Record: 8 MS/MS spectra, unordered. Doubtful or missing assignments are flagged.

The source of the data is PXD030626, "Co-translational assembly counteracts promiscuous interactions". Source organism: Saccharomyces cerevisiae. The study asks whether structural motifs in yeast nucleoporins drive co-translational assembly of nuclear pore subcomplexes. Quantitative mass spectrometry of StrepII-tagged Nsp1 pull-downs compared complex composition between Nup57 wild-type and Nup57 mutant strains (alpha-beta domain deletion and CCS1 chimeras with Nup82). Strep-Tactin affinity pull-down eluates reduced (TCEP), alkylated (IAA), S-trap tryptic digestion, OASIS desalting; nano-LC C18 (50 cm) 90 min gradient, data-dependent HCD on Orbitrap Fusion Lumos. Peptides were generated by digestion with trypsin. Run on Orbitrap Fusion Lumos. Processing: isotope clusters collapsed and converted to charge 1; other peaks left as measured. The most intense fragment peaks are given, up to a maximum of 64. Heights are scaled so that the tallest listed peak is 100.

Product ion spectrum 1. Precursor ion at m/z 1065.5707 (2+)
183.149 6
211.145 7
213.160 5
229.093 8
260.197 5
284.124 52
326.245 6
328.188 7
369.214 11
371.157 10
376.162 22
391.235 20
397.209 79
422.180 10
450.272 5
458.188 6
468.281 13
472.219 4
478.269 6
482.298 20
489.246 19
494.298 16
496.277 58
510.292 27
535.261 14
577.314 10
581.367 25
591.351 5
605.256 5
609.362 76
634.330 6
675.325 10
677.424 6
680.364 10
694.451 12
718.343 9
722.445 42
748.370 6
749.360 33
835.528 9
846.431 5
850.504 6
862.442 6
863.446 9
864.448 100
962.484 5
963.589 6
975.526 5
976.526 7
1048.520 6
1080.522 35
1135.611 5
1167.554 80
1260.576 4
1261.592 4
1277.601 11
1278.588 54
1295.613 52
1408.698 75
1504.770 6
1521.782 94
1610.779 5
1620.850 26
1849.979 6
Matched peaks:
y2	260.197
y4	494.298
y6	680.364
y8	864.448
y10	1080.522
y11	1167.554
y12	1295.613
y13	1408.698
y14	1521.782
y15	1620.850
b2	211.145
b4	397.209
b5	510.292
b6	609.362
b7	722.445
b8	835.528
b9	963.589
y8-H2O	846.431
y12-H2O	1277.601
y12-NH3	1278.588
b6-H2O	591.351
a2	183.149
a4	369.214
a5	482.298
a6	581.367
a7	694.451
int LV	213.160
int PAD	284.124
int LVL	326.245
int DLV	328.188
int EPSG	371.157
int PSGES	458.188
int PADLV	496.277
int PSGESF	605.256
Peptide matches:
  IPADLVLLQSSEPSGESFIK | very strong
Modifications: none; Mass error: +0.6 ppm; Species: Saccharomyces cerevisiae; Order not fixed by the main ion series: I1-P2, A3-D4, S11-E12, P13-S14, G15-E16, S17-F18, I19-K20

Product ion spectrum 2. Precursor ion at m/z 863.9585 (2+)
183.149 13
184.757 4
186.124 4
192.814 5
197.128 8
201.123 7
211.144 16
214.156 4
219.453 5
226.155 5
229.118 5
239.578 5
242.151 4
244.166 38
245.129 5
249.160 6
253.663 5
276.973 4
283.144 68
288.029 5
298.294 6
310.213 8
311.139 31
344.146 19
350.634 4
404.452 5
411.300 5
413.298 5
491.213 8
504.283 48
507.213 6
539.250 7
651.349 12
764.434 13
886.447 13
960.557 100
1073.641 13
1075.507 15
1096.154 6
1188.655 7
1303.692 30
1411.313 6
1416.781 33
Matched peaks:
y2	244.166
y4	504.283
y5	651.349
y6	764.434
y8	960.557
y9	1073.641
y11	1303.692
y12	1416.781
b2	311.139
b4	539.250
y2-H2O	226.155
a2	283.144
int LP-CO	183.149
int PV	197.128
int ID-CO	201.123
int LP	211.144
int ID	229.118
int FP	245.129
int LPV	310.213
int IDD	344.146
Peptide matches:
  FYIDDLPVLFPYPK | very strong
Modifications: none; Mass error: +0.4 ppm; Species: Saccharomyces cerevisiae; Order not fixed by the main ion series: F1-Y2, P7-V8, P11-Y12, P13-K14

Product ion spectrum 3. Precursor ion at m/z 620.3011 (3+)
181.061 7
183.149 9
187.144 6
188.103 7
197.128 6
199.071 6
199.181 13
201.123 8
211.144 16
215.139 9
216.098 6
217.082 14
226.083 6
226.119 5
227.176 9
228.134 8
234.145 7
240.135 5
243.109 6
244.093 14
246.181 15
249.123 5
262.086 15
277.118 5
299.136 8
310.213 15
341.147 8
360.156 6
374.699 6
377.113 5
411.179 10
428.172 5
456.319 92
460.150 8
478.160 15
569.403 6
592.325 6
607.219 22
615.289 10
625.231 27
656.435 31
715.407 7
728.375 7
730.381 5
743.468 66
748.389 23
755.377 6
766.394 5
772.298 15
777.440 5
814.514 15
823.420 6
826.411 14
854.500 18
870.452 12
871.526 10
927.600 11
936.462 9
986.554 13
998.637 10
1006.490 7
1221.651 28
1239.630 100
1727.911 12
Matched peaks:
y2	246.181
y4	456.319
y5	569.403
y6	656.435
y7	743.468
y8	871.526
y9	986.554
b2	262.086
b3	377.113
b4	478.160
b5	625.231
b6	772.298
y8-NH3	854.500
b4-H2O	460.150
b5-H2O	607.219
int IP-CO	183.149
int QS-CO	188.103
int DT-H2O	199.071
int SI	201.123
int IP	211.144
int QS	216.098
int DT	217.082
int DQ	244.093
int TF	249.123
int PLV	310.213
Peptide matches:
  NM(+15.99)DTFFTDQSSIPLVK | very strong
Modifications: oxidation on M2; Mass error: -0.2 ppm; Species: Saccharomyces cerevisiae; Order not fixed by the main ion series: N1-M2, P13-L14, V15-K16

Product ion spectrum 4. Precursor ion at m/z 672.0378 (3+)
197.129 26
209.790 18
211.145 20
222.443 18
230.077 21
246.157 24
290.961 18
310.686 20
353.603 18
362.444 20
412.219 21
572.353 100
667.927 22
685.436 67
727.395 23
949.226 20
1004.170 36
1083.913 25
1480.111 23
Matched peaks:
y6	572.353
y7	685.436
b3	230.077
Peptide matches:
  DGGLEMALGASTLLLGAGVIR | weak

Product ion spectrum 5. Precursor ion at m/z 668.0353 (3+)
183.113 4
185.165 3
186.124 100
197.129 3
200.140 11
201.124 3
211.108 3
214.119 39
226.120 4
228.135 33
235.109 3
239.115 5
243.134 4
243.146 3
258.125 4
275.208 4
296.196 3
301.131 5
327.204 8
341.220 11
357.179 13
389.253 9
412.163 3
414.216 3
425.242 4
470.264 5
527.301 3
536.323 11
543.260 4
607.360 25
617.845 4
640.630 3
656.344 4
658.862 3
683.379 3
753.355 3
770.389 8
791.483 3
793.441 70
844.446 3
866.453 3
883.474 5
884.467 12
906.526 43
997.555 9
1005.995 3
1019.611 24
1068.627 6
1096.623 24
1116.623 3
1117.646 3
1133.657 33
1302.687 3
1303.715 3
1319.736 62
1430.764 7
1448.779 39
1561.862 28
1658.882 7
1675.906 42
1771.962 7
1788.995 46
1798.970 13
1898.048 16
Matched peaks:
y2	275.208
y3	389.253
y4	536.323
y5	607.360
y6	793.441
y7	906.526
y8	1019.611
y9	1133.657
y10	1319.736
y11	1448.779
y12	1561.862
y13	1675.906
y14	1788.995
b2	214.119
b3	327.204
b6	683.379
y9-NH3	1116.623
y11-H2O	1430.764
y13-NH3	1658.882
y14-NH3	1771.962
a2	186.124
int IN-CO	200.140
int IN	228.135
int LE	243.134
int NK	243.146
int WA	258.125
int WN	301.131
int INL	341.220
int NLE	357.179
int WNL	414.216
int INLE	470.264
int WNLI	527.301
int NLEW	543.260
Peptide matches:
  NVINLEWNLIWAFNKK | very strong
Modifications: none; Mass error: +0.2 ppm; Species: Saccharomyces cerevisiae; Order not fixed by the main ion series: N1-V2

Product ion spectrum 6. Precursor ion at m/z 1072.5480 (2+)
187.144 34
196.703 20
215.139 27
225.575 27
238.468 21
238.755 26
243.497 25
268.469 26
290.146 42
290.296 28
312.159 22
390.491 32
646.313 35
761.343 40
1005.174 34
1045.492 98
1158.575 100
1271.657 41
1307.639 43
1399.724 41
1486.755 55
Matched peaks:
y2	290.146
y6	761.343
y9	1045.492
y10	1158.575
y11	1271.657
y12	1399.724
y13	1486.755
b2	215.139
a2	187.144
Peptide matches:
  TLLDNTSQIIGNILENDDR | strong
Modifications: none; Mass error: +2.7 ppm; Species: Saccharomyces cerevisiae; Order not fixed by the main ion series: T1-L2, L3-T6, G11-I13, L14-D17, D18-R19

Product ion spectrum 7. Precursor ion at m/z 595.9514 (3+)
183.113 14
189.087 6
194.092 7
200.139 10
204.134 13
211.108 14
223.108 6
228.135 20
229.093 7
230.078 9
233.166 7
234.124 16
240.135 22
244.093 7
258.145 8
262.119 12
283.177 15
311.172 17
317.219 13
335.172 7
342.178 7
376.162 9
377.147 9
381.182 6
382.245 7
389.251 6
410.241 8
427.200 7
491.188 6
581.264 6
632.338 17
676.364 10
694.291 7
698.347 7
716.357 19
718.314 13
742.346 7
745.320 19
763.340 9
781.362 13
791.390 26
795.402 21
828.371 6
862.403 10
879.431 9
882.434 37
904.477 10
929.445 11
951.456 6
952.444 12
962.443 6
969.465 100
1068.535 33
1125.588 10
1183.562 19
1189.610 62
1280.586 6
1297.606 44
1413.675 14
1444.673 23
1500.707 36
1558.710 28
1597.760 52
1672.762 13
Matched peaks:
y6	676.364
y7	791.390
y8	904.477
y13	1413.675
y14	1500.707
y15	1597.760
b2	189.087
y14-NH3(2+)	742.346
a3	258.145
Peptide matches:
  STPSSGNNHIDSLSVDR | strong
Modifications: none; Mass error: +1.9 ppm; Species: Saccharomyces cerevisiae; Order not fixed by the main ion series: S1-T2, S5-H9, S12-R17

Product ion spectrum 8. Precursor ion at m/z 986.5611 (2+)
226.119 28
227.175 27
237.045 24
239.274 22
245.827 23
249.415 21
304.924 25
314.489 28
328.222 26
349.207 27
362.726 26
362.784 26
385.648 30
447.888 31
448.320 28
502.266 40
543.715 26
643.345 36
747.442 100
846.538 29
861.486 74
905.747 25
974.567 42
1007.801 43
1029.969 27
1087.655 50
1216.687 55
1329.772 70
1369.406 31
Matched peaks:
y6	747.442
y7	861.486
y8	974.567
y9	1087.655
y10	1216.687
y11	1329.772
b2	227.175
b3	328.222
b5	643.345
int PQ	226.119
int PQYL	502.266
Peptide matches:
  LITEWLELINPQYLVK | very strong
Modifications: none; Mass error: -0.2 ppm; Species: Saccharomyces cerevisiae; Order not fixed by the main ion series: E4-W5, P11-K16